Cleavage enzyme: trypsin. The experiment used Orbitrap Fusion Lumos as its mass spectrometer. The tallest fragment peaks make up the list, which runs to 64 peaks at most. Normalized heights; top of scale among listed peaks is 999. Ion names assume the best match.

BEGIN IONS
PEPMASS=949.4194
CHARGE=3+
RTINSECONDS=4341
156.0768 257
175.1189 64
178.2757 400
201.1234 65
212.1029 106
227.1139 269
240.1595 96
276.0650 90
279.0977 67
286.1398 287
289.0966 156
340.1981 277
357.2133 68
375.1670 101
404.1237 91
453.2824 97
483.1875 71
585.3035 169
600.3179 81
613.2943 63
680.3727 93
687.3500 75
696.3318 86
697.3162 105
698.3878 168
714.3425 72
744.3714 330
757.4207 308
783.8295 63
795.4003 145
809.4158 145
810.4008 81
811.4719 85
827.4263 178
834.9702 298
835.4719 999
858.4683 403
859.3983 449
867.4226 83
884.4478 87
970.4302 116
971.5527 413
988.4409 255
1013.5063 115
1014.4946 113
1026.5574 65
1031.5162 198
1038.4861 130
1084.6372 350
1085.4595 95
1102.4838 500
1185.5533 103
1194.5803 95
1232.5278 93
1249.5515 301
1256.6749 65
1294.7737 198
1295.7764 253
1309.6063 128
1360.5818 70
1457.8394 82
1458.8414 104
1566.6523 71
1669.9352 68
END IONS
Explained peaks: 156.0768 = y1 +H, 227.1139 = y2 +A, 340.1981 = y3 +I, 453.2824 = y4 +I, 600.3179 = y5 +M(+15.99), 687.3500 = y6 +S, 744.3714 = y7 +G, 859.3983 = y8 +D, 988.4409 = y9 +E, 1102.4838 = y10 +N, 1249.5515 = y11 +F, 286.1398 = b3 +VGE, 613.2943 = b7, 714.3425 = b8 +T, 827.4263 = b9 +L, 884.4478 = b10 +G, 1031.5162 = b11 +F, 1194.5803 = b12 +Y, 1309.6063 = b13 +D, 680.3727 = y7-CH4SO, 795.4003 = y8-CH4SO, 970.4302 = y9-H2O, 1038.4861 = y10-CH4SO, 1085.4595 = y10-NH3, 1185.5533 = y11-CH4SO, 1232.5278 = y11-NH3, 1360.5818 = y12-NH3, 696.3318 = b8-H2O, 697.3162 = b8-NH3, 809.4158 = b9-H2O, 810.4008 = b9-NH3, 867.4226 = b10-NH3, 1013.5063 = b11-H2O, 1014.4946 = b11-NH3, 585.3035 = a7, 276.0650 = internal DC(+57.02), 279.0977 = internal YD, 289.0966 = internal C(+57.02)Q, 404.1237 = internal DC(+57.02)Q, 483.1875 = internal GFYD
Putative peptide: VGEVGGNTLGFYDC(+57.02)QFNEDGSM(+15.99)IIAH
Assignment confidence: near certain
Modifications: carbamidomethylation on C14 and oxidation on M22
Molecular formula: C122H180N32O43S2
Theoretical neutral mass: 2845.2323 Da
Error: +1.4 ppm
Explained intensity: 56%
Backbone bonds with an ion: 19 of 25
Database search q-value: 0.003
Order taken from the database: V1-E3, V4-N7, C14-Q15